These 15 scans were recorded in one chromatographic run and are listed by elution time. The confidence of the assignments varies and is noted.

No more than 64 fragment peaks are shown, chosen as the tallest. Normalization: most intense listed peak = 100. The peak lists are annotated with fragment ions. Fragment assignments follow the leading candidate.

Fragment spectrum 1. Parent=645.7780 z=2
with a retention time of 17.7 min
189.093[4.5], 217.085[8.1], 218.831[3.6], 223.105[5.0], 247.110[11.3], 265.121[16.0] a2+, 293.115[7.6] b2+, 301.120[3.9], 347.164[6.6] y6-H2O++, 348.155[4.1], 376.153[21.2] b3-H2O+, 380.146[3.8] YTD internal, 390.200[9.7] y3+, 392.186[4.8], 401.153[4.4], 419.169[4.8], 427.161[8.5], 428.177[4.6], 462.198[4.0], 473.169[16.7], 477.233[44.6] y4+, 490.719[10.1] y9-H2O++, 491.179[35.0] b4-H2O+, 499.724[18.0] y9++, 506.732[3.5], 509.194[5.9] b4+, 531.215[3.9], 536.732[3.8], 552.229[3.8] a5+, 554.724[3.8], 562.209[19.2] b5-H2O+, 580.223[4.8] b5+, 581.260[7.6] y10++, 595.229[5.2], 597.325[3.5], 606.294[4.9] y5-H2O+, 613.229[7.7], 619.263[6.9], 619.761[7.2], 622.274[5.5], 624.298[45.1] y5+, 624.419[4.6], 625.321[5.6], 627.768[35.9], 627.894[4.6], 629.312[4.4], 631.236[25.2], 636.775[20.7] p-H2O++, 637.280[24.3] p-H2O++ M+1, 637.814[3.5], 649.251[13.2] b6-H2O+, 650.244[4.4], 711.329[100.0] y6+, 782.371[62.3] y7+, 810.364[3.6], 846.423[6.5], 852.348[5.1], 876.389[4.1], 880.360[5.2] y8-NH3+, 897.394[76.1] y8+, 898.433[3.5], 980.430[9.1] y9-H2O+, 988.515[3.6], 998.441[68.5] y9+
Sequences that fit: {"EYTDASFSNQ(deam)K": 0.80, "EYTDASFSN(deam)QK": 0.15}
Positional isomers that this scan does not fully resolve.
Taxon: Bos taurus
Observed mass: 1289.541 Da

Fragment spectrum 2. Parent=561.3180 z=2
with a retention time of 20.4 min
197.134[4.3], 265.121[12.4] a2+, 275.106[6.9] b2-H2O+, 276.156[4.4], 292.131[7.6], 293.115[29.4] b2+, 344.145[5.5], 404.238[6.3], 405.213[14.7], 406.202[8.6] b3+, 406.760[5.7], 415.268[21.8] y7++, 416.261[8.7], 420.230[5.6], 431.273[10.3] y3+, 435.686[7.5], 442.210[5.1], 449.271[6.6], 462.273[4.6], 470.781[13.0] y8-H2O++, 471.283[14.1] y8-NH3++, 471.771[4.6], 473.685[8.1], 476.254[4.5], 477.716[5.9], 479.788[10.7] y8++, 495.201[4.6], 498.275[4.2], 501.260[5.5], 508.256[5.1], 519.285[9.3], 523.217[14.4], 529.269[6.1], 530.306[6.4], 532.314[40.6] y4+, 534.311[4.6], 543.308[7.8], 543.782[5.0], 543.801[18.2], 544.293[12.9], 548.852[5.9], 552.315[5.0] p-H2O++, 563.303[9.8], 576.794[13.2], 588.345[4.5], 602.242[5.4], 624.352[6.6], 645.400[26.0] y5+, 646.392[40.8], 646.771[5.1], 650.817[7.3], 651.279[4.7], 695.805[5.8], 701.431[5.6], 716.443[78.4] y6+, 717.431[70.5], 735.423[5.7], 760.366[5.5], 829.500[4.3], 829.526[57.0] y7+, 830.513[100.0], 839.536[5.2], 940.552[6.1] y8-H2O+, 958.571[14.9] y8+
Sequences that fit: {"YQ(deam)LAITQRK": 0.95}
PTMs: deamidation on Q2
Formula: C50H84N14O15
Error: -2.3 ppm
Explained intensity: 41%
Observed mass: 1120.621 Da
Order not fixed by the main ion series: Q7-K9

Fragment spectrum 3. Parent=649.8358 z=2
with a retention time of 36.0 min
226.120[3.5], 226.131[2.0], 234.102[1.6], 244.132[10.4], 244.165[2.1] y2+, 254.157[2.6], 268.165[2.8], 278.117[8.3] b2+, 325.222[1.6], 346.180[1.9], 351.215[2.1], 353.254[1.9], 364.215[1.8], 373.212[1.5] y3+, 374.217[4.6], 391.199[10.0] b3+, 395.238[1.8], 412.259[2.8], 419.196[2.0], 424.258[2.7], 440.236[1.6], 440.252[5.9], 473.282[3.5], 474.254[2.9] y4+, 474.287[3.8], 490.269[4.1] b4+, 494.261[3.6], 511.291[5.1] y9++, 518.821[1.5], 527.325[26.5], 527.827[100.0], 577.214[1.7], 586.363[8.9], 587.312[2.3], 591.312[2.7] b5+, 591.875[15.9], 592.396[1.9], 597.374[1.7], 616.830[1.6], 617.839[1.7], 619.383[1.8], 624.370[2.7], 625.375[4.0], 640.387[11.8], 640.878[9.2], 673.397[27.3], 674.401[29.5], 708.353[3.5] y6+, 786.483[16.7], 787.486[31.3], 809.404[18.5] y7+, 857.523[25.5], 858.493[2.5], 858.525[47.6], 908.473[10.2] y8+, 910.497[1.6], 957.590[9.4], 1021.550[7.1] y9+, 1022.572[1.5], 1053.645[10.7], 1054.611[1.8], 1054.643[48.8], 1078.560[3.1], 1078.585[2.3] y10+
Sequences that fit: {"(cam)-YGLVTYATEPK": 0.35}
Observed mass: 1297.657 Da

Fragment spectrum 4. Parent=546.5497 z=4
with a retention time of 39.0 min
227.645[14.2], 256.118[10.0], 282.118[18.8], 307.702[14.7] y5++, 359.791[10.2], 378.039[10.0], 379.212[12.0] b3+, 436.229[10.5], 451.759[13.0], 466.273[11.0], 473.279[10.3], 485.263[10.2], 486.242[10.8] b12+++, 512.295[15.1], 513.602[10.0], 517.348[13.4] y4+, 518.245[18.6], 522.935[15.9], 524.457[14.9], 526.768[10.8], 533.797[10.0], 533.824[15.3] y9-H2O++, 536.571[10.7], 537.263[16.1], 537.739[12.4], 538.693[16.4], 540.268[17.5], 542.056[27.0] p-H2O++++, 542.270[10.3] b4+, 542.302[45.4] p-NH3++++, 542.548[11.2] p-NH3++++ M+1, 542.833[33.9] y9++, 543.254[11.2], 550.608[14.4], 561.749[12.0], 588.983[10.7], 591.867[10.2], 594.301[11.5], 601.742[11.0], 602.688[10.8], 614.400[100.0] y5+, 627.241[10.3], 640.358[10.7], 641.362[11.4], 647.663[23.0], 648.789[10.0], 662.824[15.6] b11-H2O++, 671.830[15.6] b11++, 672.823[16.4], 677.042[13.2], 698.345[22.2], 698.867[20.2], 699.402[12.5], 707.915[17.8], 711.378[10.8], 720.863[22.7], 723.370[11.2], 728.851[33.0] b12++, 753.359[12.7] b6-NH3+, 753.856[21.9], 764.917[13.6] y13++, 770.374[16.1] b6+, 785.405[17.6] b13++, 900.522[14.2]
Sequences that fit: {"HQLYIDETVKN(deam)NIPTKLR": 0.65, "HQLYIDETVKNN(deam)IPTKLR": 0.20, "HQ(deam)LYIDETVKNNIPTKLR": 0.05}
Positional isomers that this scan does not fully resolve.
Taxon: Bos taurus
Observed mass: 2182.170 Da

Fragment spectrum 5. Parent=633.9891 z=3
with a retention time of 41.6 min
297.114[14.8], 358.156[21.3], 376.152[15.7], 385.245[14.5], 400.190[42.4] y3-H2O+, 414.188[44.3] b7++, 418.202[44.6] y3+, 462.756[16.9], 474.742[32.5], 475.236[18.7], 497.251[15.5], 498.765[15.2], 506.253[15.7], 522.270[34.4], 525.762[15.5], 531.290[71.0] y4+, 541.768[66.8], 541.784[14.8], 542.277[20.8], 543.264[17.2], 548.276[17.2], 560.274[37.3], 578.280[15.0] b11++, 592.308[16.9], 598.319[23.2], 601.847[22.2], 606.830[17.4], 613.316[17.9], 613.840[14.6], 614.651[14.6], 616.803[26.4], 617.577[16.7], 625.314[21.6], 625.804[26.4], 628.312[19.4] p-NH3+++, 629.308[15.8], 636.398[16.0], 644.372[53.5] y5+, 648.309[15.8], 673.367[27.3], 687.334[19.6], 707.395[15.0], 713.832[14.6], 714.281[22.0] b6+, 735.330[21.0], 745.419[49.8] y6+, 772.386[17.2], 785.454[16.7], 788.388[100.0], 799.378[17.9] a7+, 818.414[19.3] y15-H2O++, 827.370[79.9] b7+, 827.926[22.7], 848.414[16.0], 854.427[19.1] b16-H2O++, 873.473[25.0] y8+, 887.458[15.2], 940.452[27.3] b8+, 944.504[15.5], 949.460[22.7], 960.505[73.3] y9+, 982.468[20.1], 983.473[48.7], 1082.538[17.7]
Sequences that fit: {"M(ox)VSQ(deam)HNLISGATLINER": 0.50, "M(ox)VSQHN(deam)LISGATLINER": 0.40}
Positional isomers that this scan does not fully resolve.
Taxon: Bos taurus
Observed mass: 1898.945 Da

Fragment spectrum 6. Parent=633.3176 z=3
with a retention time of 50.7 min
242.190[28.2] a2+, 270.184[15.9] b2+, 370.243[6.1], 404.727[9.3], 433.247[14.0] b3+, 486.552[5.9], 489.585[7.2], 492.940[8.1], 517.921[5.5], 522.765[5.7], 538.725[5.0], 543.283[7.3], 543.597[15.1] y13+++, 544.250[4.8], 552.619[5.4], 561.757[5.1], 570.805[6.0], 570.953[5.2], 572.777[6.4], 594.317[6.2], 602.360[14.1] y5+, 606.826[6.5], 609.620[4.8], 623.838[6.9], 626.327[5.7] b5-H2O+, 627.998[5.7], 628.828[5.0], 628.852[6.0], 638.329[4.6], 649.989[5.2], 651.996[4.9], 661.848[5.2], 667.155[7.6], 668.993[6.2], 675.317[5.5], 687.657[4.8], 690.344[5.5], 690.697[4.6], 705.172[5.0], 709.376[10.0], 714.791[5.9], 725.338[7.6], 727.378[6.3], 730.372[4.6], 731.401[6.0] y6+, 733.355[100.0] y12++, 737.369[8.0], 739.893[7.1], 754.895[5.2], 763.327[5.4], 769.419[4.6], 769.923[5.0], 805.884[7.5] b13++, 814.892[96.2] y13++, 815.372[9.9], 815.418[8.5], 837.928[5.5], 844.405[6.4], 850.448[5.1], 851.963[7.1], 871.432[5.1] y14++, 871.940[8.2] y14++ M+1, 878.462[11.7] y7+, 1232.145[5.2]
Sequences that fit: {"(cam)-VLYPNDNFFEGKELR": 0.80}
Observed mass: 1896.931 Da

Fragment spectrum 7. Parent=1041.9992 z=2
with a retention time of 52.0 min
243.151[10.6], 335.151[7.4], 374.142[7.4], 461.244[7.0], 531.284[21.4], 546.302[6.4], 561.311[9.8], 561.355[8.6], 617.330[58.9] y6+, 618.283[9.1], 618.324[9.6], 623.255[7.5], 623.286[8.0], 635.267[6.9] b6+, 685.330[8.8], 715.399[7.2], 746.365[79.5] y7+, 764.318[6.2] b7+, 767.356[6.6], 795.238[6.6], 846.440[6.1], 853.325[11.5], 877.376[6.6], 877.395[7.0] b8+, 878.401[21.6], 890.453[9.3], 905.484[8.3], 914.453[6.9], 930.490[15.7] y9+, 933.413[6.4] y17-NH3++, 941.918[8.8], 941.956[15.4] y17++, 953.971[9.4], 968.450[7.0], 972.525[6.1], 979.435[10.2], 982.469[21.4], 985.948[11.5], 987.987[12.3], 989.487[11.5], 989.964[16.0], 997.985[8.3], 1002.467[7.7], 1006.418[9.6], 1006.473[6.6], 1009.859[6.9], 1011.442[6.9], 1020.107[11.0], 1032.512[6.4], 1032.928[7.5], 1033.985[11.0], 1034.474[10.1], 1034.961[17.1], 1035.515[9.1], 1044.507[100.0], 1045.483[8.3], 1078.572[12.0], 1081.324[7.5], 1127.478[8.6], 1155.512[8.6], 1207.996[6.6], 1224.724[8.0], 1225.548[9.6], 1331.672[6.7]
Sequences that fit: {"VTTM(ox)DAELEFAIQ(deam)PNTTGK": 0.75}
Observed mass: 2081.984 Da

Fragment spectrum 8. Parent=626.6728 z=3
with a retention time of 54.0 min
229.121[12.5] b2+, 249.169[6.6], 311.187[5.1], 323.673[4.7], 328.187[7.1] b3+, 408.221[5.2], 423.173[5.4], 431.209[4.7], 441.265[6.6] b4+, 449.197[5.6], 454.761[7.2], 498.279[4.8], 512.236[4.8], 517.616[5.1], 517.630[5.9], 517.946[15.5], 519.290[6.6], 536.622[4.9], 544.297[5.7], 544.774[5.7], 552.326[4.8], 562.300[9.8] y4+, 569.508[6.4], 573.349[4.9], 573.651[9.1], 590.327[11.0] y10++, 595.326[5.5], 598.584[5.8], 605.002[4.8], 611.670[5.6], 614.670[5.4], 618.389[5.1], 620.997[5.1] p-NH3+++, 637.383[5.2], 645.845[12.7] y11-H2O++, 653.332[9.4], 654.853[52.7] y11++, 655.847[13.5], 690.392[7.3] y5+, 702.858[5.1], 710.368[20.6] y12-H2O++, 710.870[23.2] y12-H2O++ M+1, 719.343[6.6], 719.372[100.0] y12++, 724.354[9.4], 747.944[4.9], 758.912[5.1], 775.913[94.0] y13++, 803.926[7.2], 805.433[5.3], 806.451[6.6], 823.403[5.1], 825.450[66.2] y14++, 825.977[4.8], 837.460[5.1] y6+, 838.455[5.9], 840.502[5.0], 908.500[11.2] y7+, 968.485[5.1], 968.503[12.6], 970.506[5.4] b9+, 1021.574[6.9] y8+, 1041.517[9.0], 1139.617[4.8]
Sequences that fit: {"EVVLEEGTIAFKNW(ox)VK": 0.70}
Observed mass: 1876.997 Da

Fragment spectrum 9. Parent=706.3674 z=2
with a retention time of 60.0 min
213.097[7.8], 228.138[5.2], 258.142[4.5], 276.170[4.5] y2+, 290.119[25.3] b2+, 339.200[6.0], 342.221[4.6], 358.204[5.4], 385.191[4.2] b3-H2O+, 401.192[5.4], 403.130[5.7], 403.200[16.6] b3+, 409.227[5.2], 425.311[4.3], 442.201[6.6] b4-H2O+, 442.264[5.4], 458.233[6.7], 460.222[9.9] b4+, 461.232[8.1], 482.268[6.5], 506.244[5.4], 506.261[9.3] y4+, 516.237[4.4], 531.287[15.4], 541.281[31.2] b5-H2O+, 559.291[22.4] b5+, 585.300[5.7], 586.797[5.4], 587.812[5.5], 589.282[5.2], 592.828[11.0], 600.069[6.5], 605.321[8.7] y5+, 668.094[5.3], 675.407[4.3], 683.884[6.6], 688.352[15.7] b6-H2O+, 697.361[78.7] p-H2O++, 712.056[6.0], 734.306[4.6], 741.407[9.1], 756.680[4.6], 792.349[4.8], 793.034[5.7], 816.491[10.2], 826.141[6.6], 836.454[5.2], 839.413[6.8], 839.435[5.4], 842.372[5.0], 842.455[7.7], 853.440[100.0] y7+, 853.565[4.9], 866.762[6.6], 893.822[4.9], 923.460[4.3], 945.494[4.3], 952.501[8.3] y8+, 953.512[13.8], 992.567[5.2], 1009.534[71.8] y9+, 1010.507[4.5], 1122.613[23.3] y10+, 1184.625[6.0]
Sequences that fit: {"W(ox)SIGVFTVTETR": 0.70}
Observed mass: 1410.720 Da

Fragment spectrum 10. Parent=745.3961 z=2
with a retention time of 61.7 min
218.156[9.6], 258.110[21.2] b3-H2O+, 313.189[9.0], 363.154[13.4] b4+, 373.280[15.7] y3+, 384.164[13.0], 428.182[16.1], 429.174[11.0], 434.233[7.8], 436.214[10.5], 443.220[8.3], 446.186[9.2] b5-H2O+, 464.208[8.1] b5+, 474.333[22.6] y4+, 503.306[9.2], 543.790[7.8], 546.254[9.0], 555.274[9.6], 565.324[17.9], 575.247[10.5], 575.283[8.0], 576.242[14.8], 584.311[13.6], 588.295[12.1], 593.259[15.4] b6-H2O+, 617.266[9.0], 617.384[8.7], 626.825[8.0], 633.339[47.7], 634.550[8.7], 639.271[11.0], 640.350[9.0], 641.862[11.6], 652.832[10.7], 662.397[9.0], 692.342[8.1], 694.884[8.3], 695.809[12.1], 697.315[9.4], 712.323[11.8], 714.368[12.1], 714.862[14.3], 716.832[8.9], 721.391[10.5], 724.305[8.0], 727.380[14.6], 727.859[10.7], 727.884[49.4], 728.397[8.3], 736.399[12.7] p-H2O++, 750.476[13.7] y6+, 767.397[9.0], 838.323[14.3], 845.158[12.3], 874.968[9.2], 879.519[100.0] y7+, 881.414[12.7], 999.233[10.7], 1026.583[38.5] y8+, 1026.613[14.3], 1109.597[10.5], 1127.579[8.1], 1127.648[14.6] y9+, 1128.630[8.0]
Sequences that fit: {"TSSSTFQ(deam)YITLLK": 0.99}
PTMs: deamidation on Q7
Formula: C68H108N14O23
Error: +4.3 ppm
Explained intensity: 31%
Taxon: Bos taurus
Observed mass: 1488.778 Da
Order not fixed by the main ion series: T1-S4, Y8-I9, L11-K13

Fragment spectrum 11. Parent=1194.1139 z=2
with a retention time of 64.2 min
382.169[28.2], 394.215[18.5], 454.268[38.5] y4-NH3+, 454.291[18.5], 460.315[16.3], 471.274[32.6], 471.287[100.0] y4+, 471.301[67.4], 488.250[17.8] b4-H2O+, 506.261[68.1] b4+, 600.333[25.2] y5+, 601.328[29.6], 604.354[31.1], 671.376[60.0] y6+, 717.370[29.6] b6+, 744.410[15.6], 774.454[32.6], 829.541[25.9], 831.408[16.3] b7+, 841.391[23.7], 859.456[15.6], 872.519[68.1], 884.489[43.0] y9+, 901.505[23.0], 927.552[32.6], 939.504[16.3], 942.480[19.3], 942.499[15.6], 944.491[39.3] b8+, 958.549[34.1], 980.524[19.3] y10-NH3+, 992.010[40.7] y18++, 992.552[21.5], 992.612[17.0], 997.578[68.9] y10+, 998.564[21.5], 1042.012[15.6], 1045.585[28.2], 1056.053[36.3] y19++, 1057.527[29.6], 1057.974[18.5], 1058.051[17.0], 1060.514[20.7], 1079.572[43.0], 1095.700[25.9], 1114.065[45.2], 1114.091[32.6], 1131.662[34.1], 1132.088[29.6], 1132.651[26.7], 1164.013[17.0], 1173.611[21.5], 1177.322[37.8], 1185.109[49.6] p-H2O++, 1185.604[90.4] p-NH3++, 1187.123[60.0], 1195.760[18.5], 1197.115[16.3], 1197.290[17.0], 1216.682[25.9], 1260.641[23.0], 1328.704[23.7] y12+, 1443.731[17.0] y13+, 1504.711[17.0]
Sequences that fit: {"LYQTPNNIDIW(diox)IGGVAEPLNK": 0.85}
PTMs: dioxidation on W11
Formula: C108H167N27O34
Error: -1.5 ppm
Explained intensity: 39%
Taxon: Bos taurus
Observed mass: 2386.213 Da
Order not fixed by the main ion series: L1-Y2, P5-N6, I10-W11, G13-V15, P18-K21

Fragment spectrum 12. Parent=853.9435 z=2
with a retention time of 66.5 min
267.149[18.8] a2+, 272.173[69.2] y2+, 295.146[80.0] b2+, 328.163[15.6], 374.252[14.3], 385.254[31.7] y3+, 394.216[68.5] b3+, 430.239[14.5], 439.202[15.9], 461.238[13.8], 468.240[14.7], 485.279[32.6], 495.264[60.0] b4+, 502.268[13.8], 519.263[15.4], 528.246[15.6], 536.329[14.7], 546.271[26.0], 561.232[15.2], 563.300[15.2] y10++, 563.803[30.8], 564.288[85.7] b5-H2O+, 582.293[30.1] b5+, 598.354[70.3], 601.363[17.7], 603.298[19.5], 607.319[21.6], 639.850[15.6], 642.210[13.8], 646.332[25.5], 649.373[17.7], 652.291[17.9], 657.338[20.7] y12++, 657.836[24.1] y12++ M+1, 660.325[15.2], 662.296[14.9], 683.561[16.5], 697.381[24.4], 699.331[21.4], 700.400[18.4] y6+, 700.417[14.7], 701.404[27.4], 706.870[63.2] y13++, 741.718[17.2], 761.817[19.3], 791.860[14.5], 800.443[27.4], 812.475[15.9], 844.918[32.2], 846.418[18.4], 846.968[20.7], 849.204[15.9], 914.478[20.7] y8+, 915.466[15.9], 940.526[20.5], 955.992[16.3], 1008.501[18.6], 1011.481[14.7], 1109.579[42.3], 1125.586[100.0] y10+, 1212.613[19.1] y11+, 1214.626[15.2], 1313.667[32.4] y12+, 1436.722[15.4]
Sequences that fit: {"FFVTSPNN(deam)VSDIIPR": 0.65, "FFVTSPN(deam)NVSDIIPR": 0.15}
Positional isomers that this scan does not fully resolve.
Observed mass: 1705.872 Da

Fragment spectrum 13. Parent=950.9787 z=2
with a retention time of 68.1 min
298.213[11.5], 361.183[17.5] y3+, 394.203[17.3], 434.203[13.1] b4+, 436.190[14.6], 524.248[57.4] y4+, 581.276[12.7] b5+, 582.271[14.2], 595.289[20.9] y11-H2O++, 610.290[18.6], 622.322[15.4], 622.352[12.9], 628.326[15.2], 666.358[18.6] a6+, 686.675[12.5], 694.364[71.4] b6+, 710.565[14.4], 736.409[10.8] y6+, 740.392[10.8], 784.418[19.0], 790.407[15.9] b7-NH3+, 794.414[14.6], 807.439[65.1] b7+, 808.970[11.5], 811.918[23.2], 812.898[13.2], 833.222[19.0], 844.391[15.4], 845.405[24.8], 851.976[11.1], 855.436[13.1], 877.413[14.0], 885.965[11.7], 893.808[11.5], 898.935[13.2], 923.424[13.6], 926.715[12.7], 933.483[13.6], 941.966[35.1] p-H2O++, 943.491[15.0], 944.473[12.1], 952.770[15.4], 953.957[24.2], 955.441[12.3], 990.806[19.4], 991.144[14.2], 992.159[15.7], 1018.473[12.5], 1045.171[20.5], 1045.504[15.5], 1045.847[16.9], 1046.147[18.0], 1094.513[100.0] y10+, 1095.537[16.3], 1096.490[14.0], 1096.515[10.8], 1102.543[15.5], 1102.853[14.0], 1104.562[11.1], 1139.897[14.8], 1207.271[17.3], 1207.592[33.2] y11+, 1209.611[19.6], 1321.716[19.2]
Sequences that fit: {"VGYNFLIGEDGLVYEGR": 0.80}
Observed mass: 1899.943 Da

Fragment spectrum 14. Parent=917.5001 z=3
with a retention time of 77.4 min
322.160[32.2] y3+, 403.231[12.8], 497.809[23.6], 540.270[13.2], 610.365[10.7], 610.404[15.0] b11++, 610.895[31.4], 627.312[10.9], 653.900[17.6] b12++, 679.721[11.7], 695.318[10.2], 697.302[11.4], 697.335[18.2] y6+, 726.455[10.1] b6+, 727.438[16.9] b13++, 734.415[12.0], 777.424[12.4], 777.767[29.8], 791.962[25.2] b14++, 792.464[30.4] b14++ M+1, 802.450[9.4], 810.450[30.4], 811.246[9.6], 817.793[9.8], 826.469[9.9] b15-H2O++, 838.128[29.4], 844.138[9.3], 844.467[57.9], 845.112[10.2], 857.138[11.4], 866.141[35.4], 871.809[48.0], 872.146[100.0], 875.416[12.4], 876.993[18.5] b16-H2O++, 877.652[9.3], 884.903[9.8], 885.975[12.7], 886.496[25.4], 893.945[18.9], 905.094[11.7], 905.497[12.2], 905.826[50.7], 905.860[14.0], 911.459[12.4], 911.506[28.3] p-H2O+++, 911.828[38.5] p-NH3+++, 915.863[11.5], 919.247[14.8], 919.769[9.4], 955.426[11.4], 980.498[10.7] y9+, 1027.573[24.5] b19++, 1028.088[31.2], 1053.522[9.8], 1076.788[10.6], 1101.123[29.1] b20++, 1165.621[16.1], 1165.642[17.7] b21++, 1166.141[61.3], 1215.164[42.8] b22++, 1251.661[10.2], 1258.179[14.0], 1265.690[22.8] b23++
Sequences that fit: {"KQDLLKPAVLLSFESTPSVFEVTTT": 0.90}
PTMs: none
Formula: C126H204N28O40
Error: -0.2 ppm
Explained intensity: 30%
Taxon: Bos taurus
Observed mass: 2749.478 Da
Order not fixed by the main ion series: K1-K6, P7-L11, S15-T16, P17-V19

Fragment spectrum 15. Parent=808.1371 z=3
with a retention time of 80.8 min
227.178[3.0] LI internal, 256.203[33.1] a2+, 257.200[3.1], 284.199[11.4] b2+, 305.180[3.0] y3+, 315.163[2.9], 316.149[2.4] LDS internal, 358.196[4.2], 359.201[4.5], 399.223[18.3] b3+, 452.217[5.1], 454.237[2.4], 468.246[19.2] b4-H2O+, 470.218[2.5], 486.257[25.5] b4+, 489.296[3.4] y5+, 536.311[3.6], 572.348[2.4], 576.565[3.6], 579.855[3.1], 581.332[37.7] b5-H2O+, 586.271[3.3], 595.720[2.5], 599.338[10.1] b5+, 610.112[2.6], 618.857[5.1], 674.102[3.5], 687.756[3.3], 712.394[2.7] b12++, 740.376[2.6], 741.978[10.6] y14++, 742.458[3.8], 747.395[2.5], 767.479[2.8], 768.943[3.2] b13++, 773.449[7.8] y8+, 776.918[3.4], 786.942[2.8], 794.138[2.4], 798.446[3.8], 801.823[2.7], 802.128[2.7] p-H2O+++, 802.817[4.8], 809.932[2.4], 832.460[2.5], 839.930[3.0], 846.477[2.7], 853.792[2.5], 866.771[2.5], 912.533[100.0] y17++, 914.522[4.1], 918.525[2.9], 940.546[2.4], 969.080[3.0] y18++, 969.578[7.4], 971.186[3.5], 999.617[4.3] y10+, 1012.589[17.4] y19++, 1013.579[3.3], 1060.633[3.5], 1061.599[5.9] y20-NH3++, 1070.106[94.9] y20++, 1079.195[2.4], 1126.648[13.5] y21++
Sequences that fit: {"(cam)-LLDSLPEDTRLILLNAVALSAK": 0.90}
PTMs: carbamidomethylation on the N-terminus
Formula: C108H188N28O34
Error: +2.1 ppm
Explained intensity: 76%
Observed mass: 2421.389 Da
Order not fixed by the main ion series: P6-D8, T9-I12, N15-V17, A18-L19, S20-K22

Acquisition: Sample species: Bos taurus. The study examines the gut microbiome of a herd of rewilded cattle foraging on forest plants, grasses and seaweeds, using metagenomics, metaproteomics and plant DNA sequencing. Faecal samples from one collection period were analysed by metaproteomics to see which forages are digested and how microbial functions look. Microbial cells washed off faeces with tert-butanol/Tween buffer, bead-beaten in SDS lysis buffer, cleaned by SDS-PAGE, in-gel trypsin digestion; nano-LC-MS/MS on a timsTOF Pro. Recorded for this sample: material: feces; setting: rewilded free-ranging herd, forest and coastal foraging; extract: microbial cell protein, in-gel tryptic digest. The proteins were cleaved with trypsin. The experiment used timsTOF Pro as its mass spectrometer.